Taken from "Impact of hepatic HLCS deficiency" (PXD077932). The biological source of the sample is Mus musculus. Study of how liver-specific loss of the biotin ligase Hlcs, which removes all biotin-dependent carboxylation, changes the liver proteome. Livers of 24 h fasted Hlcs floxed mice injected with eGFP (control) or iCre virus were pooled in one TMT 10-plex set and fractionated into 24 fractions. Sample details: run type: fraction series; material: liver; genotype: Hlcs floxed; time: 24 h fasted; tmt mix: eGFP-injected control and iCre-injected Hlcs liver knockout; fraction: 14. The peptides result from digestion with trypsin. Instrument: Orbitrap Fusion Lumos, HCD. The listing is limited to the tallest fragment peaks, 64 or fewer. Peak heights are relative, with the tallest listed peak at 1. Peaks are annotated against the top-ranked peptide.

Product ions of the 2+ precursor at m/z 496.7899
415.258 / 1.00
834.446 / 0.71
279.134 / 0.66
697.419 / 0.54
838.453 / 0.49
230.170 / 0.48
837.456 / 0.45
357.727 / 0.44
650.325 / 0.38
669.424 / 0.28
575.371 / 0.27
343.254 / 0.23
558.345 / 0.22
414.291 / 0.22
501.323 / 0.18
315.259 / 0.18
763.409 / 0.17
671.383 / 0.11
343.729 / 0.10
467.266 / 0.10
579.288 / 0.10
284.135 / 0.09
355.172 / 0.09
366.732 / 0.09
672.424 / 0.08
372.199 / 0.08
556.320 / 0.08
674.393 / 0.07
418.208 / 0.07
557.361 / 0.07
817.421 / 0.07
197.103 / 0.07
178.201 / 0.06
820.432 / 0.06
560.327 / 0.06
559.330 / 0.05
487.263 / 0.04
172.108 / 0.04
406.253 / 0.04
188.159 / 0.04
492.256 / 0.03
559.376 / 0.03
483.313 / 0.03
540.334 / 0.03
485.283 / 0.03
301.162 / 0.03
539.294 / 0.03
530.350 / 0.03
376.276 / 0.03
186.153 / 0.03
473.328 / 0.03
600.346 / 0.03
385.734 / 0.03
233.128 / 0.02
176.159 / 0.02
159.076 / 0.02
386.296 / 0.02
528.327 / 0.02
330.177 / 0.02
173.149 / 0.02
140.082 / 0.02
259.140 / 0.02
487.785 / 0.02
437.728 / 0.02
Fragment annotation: 279.13 is y2 +PY; 492.26 is y4 +GR; 579.29 is y5 +S; 650.33 is y6 +A; 343.25 is b1 +(tmt)-I; 414.29 is b2 +A; 501.32 is b3 +S; 558.35 is b4 +G; 357.73 is b5(2+) +R; 406.25 is b6(2+) +P; 418.21 is y3-NH3; 483.31 is b3-H2O; 540.33 is b4-H2O; 697.42 is b5-NH3; 315.26 is a1; 386.30 is a2; 473.33 is a3; 530.35 is a4; 487.79 is p-H2O(2+); 301.16 is int(SGR); 372.20 is int(ASGR); 230.17 is cleaved tag
Ranking:
1) (tmt)-IASGRPY - very high
Formula: C42[13C]4H74N11[15N]O12
Monoisotopic mass: 991.5654 Da
Cleavages seen: 6 of 6
Source protein: Betaine--homocysteine S-methyltransferase 1 (Bhmt, O35490)
Residues: 357-363
Precursor neutral mass: 991.565 Da
Termini: one end was not made by the enzyme
Order not shown by the fragments: none